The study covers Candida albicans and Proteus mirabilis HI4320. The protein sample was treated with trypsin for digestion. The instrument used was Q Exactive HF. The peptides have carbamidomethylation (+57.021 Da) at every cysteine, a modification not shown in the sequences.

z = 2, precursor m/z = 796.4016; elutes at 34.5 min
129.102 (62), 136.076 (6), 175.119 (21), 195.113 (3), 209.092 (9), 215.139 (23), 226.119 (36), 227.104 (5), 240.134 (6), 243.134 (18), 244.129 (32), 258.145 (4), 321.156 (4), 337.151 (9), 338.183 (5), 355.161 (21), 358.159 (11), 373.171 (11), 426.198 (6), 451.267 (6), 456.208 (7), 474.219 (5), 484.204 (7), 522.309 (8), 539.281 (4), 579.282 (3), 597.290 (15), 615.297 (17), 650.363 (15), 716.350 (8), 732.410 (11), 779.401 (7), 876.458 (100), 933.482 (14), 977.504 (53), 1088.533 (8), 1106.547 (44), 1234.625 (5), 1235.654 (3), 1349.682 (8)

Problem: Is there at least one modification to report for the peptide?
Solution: No, nothing to report.

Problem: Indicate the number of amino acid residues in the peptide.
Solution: Residue count: 13.

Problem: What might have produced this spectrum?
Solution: LEDKETPEQALYR
Chance of being right: 99%

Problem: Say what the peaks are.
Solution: 876.458 is y(7) | 977.504 is y(8) | 1106.547 is y(9) | 244.129 is DK internal | 215.139 is a(2) | 355.161 is PEQ internal | 175.119 is y(1) | 243.134 is b(2) | 615.297 is b(5) | 650.363 is y(5) | 597.290 is b(5)-H2O | 373.171 is EDK internal | 358.159 is b(3) | 209.092 is PE-H2O internal | 337.151 is PEQ-H2O internal | 522.309 is y(4) | 716.350 is b(6) | 1349.682 is y(11) | 1088.533 is y(9)-H2O | 779.401 is y(6) | 456.208 is TPEQ internal | 240.134 is KE-H2O internal | 136.076 is imm Y | 451.267 is y(3) | 426.198 is PEQA internal | 338.183 is y(2) | 474.219 is DKET internal | 227.104 is PE internal | 321.156 is y(2)-NH3 | 258.145 is KE internal | 539.281 is PEQAL internal

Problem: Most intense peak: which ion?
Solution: m/z 876.458 is y(7): the last 7 residues (PEQALYR), charge 1+.

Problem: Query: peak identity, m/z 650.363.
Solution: The peak at m/z 650.363 comes from y(5), that is, the last 5 residues (QALYR), charge 1+.